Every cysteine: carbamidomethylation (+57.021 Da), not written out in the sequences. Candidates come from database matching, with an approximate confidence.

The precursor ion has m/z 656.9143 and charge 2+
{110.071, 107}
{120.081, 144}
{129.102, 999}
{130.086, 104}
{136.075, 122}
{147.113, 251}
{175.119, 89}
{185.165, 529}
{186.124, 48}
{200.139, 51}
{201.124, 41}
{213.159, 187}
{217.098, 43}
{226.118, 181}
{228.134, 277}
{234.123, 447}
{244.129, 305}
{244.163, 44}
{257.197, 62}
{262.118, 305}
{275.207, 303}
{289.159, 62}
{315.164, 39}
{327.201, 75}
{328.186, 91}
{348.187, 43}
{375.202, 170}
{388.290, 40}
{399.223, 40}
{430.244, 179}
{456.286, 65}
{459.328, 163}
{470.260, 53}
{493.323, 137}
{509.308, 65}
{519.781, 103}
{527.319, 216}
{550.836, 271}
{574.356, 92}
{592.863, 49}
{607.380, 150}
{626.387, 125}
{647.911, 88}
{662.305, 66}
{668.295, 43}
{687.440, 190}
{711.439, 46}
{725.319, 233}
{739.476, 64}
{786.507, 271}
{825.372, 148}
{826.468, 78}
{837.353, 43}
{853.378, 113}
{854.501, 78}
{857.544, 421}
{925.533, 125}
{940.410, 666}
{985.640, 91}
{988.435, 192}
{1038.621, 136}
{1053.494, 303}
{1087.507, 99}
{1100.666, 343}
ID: VIDKAVIDAIKK (secure)
Monoisotopic mass: 1311.8126 Da
Mass error: +1.1 ppm
Explained intensity: 57%
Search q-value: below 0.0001
From protein: Large ribosomal subunit protein eL6 (A0A7M7QWL5)
Observed mass: 1311.814 Da
Order not fixed by the main ion series: none
Interpreted peaks:
{110.071, 107} <none>
{120.081, 144} <none>
{129.102, 999} <y1-H2O>
{130.086, 104} <y1-NH3>
{136.075, 122} <none>
{147.113, 251} <y1>
{175.119, 89} <none>
{185.165, 529} <a2>
{186.124, 48} <none>
{200.139, 51} <int(KA)>
{201.124, 41} <none>
{213.159, 187} <b2>
{217.098, 43} <none>
{226.118, 181} <none>
{228.134, 277} <none>
{234.123, 447} <none>
{244.129, 305} <int(DK)>
{244.163, 44} <none>
{257.197, 62} <y2-H2O>
{262.118, 305} <none>
{275.207, 303} <y2>
{289.159, 62} <none>
{315.164, 39} <int(DKA)>
{327.201, 75} <none>
{328.186, 91} <b3>
{348.187, 43} <none>
{375.202, 170} <none>
{388.290, 40} <y3>
{399.223, 40} <int(AVID)>
{430.244, 179} <none>
{456.286, 65} <b4>
{459.328, 163} <y4>
{470.260, 53} <none>
{493.323, 137} <y9 2+>
{509.308, 65} <b5-H2O>
{519.781, 103} <none>
{527.319, 216} <b5>
{550.836, 271} <y10 2+>
{574.356, 92} <y5>
{592.863, 49} <none>
{607.380, 150} <y11 2+>
{626.387, 125} <b6>
{647.911, 88} <prec-H2O 2+>
{662.305, 66} <none>
{668.295, 43} <none>
{687.440, 190} <y6>
{711.439, 46} <none>
{725.319, 233} <none>
{739.476, 64} <b7>
{786.507, 271} <y7>
{825.372, 148} <none>
{826.468, 78} <none>
{837.353, 43} <none>
{853.378, 113} <none>
{854.501, 78} <b8>
{857.544, 421} <y8>
{925.533, 125} <b9>
{940.410, 666} <none>
{985.640, 91} <y9>
{988.435, 192} <none>
{1038.621, 136} <b10>
{1053.494, 303} <none>
{1087.507, 99} <none>
{1100.666, 343} <y10>
Further peaks fit a co-eluting peptide: NFISQGSYENR, 2+, precursor 657.81. Ions: 175.119 (y1), 262.118 (b2), 289.159 (y2), 375.202 (b3), 668.295 (y5), 725.319 (y6), 853.378 (y7), 940.410 (y8), 1053.494 (y9)

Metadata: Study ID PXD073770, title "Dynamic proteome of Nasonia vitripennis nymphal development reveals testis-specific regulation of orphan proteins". The sample derives from Nasonia vitripennis. The proteins had been digested by trypsin. The mass spectrometer used for acquisition was Q Exactive HF.